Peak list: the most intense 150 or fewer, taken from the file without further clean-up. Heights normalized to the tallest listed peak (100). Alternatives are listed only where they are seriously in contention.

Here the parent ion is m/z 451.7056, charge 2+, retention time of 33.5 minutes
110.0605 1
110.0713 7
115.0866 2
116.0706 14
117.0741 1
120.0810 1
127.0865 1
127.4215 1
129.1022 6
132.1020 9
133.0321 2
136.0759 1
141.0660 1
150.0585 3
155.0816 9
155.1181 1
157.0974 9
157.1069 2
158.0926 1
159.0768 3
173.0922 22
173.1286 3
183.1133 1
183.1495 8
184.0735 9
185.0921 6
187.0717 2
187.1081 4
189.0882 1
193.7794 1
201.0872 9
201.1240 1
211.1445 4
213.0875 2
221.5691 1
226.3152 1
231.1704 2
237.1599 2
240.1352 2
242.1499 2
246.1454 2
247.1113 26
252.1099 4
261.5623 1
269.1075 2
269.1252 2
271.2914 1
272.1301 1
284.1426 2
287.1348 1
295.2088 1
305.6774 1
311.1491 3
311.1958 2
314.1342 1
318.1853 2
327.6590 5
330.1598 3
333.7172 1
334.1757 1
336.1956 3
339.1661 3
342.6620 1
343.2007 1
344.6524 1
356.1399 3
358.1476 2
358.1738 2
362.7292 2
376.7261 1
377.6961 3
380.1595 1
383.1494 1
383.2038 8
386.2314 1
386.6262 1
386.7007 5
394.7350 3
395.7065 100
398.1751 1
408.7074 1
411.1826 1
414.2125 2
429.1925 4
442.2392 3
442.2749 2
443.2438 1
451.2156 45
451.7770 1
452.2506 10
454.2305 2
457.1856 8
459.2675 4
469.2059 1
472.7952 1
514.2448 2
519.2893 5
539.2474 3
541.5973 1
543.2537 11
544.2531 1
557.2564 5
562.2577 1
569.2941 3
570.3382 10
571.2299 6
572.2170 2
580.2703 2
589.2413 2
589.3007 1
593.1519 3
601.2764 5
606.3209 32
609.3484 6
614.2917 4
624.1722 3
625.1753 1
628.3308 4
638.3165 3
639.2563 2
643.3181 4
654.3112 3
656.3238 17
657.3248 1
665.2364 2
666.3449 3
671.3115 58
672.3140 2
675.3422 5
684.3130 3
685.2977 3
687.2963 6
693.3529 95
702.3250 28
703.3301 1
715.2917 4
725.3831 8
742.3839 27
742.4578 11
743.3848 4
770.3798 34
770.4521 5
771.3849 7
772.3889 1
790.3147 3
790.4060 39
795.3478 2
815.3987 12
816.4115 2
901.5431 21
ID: AETSMHNL
Confidence: 90%
Mods: none
Theoretical neutral mass: 901.3964 Da
Mass error: +0.3 ppm
Matched intensity: 10%
Backbone bonds with an ion: 6 of 7
Observed mass: 901.397 Da
Order taken from the database: A1-E2
Marked peaks: immonium H at 110.0713, y1+ at 132.1020, a2+ at 173.0922, b2+ at 201.0872, y2+ at 246.1454, y6-H2O++ at 342.6620, y3+ at 383.2038, y4+ at 514.2448, y5+ at 601.2764, b6-H2O+ at 639.2563, y6-H2O+ at 684.3130, y6-NH3+ at 685.2977, y6+ at 702.3250, y6+ isotope at 703.3301
Another precursor seems to contribute: LPSSGRSSL, charge 2, m/z 452.25; its peaks: b2+ at 211.1445, y5+ at 519.2893, y6+ at 606.3209, y7+ at 693.3529, y8+ at 790.4060

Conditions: The biological source of the sample is Homo sapiens. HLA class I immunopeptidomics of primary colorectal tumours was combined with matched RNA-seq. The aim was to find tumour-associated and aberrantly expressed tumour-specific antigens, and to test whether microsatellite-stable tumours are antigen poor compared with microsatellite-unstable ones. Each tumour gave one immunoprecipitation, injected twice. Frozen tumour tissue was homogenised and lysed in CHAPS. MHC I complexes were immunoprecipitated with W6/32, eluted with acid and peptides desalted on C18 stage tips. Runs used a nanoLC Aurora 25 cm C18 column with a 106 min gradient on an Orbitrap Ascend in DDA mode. Conditions of this sample: material: primary tumor tissue (large intestine); clinical group: colorectal adenocarcinoma; extract: HLA class I peptides (W6/32 immunoprecipitation). The peptides were analyzed without enzymatic digestion. The experiment used Orbitrap Ascend as its mass spectrometer.